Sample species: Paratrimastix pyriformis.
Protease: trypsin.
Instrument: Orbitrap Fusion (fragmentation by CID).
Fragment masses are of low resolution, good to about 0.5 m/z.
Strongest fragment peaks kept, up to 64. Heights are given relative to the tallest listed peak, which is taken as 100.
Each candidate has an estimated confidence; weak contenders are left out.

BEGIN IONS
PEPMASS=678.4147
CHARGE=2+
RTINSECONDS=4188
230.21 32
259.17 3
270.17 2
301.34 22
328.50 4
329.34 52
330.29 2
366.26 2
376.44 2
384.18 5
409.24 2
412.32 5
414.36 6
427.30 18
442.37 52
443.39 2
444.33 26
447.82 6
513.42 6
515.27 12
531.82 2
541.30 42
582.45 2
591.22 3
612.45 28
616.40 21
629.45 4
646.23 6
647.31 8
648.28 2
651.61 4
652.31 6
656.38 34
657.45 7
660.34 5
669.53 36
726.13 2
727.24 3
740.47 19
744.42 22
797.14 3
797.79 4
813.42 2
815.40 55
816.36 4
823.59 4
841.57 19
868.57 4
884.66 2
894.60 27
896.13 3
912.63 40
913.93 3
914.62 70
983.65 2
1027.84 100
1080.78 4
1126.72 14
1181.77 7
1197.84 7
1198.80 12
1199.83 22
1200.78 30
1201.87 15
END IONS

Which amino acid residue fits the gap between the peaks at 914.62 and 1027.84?
A residue mass of 113.08, that of leucine or isoleucine (L/I), matches the observed gap of 113.22.

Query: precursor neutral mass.
Taking the proton mass 1.00728 off the m/z and then multiplying by 2 gives 1354.815 Da.

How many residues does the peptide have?
Peptide length = 11 residues.

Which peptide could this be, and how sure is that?
[TMT6plex]-VIVAQTAPATR - 0.99

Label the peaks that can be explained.
mz,ion
1027.84,y10
914.62,y9
815.40,y8
329.34,b1
442.37,b2
541.30,b3
912.63,b7
669.53,precursor-H2O++
612.45,b4
894.60,b7-H2O
444.33,y4
301.34,a1
744.42,y7
616.40,y6
740.47,b5
841.57,b6
427.30,y4-NH3
515.27,y5
1181.77,b10
414.36,a2
513.42,a3
1080.78,b9
823.59,b6-H2O
816.36,y8 13C
259.17,y2-NH3
884.66,a7
443.39,b2 13C

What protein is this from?
NADPH--hemoprotein reductase (PAPYR_1278, A0ABQ8USJ2), residues 236 to 246 (other genes whose proteins hold it: 2).